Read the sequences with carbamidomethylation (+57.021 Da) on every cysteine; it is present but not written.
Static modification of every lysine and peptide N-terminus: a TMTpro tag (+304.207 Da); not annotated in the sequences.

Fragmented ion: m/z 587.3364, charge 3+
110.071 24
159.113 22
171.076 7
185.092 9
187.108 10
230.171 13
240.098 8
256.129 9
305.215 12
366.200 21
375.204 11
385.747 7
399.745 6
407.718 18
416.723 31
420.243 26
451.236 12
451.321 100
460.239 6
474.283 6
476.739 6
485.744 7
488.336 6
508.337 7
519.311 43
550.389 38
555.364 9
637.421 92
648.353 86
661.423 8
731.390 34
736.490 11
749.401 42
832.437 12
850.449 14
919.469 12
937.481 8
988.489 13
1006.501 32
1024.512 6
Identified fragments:
mz,ion
451.321,y1
550.389,y2
637.421,y3
736.490,y4
420.243,b1
519.311,b2
648.353,b3
749.401,b4
850.449,b5
937.481,b6
1024.512,b7
731.390,b4-H2O
832.437,b5-H2O
919.469,b6-H2O
1006.501,b7-H2O
159.113,int. SV-CO
187.108,int. SV
305.215,cleaved tag
Match: DVETTSSVSVK - 99%
Mass error: +0.8 ppm
Intensity explained: 71%
Cleavages seen: 10 of 10
Source protein: BRCA1-A complex subunit RAP80 (UIMC1, Q96RL1)
Residues: 21-31
Observed mass: 1758.987 Da
Residues whose order the peaks leave open: none

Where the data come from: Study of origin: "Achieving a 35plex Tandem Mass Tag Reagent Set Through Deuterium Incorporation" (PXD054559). Sample source (organism): Homo sapiens. Peptides were generated by digestion with trypsin. Precursor fragmentation: HCD.